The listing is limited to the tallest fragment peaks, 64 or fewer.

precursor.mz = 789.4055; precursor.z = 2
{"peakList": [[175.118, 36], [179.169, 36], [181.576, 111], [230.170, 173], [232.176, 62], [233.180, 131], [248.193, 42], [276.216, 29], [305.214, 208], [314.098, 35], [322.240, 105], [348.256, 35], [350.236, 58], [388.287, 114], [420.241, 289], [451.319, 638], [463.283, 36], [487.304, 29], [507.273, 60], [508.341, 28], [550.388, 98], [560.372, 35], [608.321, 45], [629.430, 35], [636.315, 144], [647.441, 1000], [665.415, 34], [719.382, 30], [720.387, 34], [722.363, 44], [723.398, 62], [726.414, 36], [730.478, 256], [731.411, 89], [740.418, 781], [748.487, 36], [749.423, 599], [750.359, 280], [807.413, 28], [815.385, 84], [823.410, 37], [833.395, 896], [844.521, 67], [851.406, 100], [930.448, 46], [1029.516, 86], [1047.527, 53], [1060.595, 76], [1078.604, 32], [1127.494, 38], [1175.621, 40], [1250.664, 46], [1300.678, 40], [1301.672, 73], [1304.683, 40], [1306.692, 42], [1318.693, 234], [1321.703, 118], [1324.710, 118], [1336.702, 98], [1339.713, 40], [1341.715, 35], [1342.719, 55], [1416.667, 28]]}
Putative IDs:
* [TMTpro]-DSENT[Phospho]PVK[TMTpro], very strong, 99%
Elemental formula: C52[13C]14H111N12[15N]4O25P
Monoisotopic mass: 1576.7995 Da
Error: -1.9 ppm
Intensity explained: 60%
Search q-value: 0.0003
Organism: Mus musculus
Measured neutral mass: 1576.796 Da
Order not fixed by the main ion series: none
Explained peaks:
305.21,whole tag
420.24,b1
451.32,y1
507.27,b2
550.39,y2
608.32,a3
629.43,y3-H2O
636.32,b3
647.44,y3
722.36,a4
730.48,y4-H3PO4
740.42,precursor-H3PO4^2+
750.36,b4
833.40,b5-H3PO4
844.52,y5-H3PO4
930.45,b6-H3PO4
1029.52,b7-H3PO4
1060.60,y7-H3PO4
1127.49,b7

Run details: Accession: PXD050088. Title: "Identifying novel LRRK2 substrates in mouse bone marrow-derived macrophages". The sample is from Mus musculus. Sample conditions: material: bone marrow-derived macrophages. Digested with trypsin. Tandem mass spectra were obtained on Orbitrap Eclipse by means of HCD fragmentation.